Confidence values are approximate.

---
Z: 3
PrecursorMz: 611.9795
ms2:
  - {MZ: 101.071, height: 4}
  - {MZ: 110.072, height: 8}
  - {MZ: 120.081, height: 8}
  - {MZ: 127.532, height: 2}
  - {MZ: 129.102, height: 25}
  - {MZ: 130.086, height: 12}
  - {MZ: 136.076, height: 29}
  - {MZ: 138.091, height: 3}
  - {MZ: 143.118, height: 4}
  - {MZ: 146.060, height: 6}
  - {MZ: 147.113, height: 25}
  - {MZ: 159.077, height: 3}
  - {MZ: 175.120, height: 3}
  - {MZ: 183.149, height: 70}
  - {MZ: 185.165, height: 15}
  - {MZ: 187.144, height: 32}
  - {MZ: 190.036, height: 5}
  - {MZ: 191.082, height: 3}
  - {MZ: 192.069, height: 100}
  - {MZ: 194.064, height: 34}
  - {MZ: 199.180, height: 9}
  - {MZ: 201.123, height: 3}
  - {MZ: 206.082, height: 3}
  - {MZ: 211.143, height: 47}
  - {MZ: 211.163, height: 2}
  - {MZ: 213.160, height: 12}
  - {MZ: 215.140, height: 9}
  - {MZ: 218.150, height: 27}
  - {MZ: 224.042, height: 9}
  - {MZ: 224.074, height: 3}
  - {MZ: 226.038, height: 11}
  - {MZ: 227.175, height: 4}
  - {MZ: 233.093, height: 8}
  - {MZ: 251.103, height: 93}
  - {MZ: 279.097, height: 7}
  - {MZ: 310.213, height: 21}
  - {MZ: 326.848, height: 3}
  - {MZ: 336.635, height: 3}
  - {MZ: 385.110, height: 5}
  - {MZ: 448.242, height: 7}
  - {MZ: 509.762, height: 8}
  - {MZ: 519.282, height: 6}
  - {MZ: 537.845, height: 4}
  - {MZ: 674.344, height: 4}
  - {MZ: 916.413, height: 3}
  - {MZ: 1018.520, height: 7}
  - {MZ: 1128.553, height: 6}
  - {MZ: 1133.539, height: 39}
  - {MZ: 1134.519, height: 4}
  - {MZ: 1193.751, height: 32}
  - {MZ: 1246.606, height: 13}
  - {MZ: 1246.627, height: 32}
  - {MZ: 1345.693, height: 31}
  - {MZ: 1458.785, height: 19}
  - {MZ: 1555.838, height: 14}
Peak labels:
m/z 147.113: y1 +K
m/z 218.150: y2 +A
m/z 448.242: y4 +TE
m/z 1018.520: y9
m/z 509.762: y9++
m/z 1133.539: y10 +N(deam)
m/z 1246.627: y11 +I
m/z 1345.693: y12 +V
m/z 1458.785: y13 +L
m/z 1555.838: y14 +P
m/z 519.282: y14+++
m/z 279.097: b2 +DY
m/z 129.102: y1-H2O
m/z 130.086: y1-NH3
m/z 201.123: y2-NH3
m/z 251.103: a2
m/z 310.213: int. PLV
m/z 136.076: Y immonium
Possible identities:
1) DYPLVIN(deam)GERVETEAK - 0.99
Modified residues: deamidation on N7
Monoisotopic mass: 1832.9156 Da
Precursor mass error: +0.6 ppm
Matched intensity: 45%
Cleavages seen: 9 of 15
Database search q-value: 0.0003
Protein match: 1-pyrroline-5-carboxylate dehydrogenase 2 (putC, P94391)
Precursor neutral mass: 1832.917 Da
Residues the ladder does not order: D1-Y2, G8-E12, T13-E14

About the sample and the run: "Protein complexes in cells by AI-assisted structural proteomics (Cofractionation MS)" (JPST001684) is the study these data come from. Derived from Bacillus subtilis subsp. subtilis str. 168. The sample: strain: 168. Protease: trypsin. Analysis was carried out on Q Exactive.